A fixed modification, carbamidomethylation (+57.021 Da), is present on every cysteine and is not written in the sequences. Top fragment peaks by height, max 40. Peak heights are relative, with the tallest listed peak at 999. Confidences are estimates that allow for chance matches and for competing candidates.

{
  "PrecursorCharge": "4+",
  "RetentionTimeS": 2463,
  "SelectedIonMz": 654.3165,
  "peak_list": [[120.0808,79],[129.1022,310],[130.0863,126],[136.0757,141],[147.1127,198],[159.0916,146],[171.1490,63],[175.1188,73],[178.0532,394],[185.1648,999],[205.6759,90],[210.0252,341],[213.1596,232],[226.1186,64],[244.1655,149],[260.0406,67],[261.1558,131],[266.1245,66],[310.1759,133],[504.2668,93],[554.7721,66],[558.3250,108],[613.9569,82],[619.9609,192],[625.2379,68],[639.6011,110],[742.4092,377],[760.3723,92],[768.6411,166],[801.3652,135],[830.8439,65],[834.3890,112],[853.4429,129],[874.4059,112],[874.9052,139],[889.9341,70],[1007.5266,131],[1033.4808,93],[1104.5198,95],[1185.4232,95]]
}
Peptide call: IVDGWHEMDAENPLHQPSPSLNK (fairly confident, 90%)
Elemental formula: C114H172N32O37S
Theoretical neutral mass: 2613.2282 Da
Bond coverage: 7 of 22
Measured neutral mass: 2613.237 Da
Order not shown by the fragments: D3-L14, H15-Q16, P17-S18, P19-L21
Annotation: y1-H2O 129.10; y1-NH3 130.09; y1 147.11; imm W 159.09; a2 185.16; b2 213.16; internal-QP 226.12; y2 261.16; internal-HQ 266.12; b3-H2O 310.18; y9 2+ 504.27; y5 558.33; y7 742.41; y21 3+ 801.37; y22 3+ 834.39; y8-NH3 853.44; y9 1007.53

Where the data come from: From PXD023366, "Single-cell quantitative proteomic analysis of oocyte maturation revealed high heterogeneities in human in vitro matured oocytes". Organism(s): Homo sapiens. Experimental condition: material: oocyte (single cell); time: germinal vesicle stage; treatment: none (immature). The enzyme used for digestion was trypsin. For these measurements the instrument was Q Exactive HF and fragmentation was done by HCD.